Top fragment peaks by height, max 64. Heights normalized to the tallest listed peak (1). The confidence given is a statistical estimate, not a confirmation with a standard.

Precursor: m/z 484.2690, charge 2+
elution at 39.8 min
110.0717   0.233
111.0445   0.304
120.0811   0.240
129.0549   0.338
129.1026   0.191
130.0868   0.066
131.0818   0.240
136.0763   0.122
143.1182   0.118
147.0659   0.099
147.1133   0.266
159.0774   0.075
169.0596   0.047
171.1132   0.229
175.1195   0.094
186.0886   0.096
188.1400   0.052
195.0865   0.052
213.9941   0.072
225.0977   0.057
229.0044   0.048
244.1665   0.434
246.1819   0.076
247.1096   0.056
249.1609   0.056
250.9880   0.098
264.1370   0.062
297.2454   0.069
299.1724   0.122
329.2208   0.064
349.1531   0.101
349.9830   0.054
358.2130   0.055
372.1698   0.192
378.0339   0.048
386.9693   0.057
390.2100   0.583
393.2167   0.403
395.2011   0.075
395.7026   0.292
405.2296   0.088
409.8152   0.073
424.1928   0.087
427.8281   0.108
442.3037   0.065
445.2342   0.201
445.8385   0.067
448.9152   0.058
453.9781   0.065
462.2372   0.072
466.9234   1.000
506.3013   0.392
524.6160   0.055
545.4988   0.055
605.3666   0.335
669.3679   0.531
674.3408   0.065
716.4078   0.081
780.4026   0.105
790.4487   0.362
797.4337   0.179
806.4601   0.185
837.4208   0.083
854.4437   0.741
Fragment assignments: y1 +K (147.1133), y2 +V (246.1819), y3 +M[Oxidation] (393.2167), y4 +I (506.3013), y5 +Y (669.3679), y6 +Q (797.4337), y7 +G (854.4437), b2 +LG (171.1132), b3 +Q (299.1724), b4 +Y (462.2372), y1-H2O (129.1026), y1-NH3 (130.0868), y3-CH4SO (329.2208), y4-CH4SO (442.3037), y5-CH4SO (605.3666), y6-NH3 (780.4026), y7-CH4SO (790.4487), y7-NH3 (837.4208), a2 (143.1182), int GQY (349.1531), int YIM[Oxidation] (424.1928), Y immonium (136.0763)
Assignment: LGQYIM[Oxidation]VK
Confidence: 0.99
Molecular formula: C44H74N10O12S
Calculated monoisotopic mass: 966.5208 Da
Explained intensity: 43%
From protein: Protein Mdm4 (MDM4, O15151)
Protein's organism: Homo sapiens
Observed mass: 966.523 Da
Order taken from the database: none

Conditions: The material is from Homo sapiens. Fragmentation used: HCD.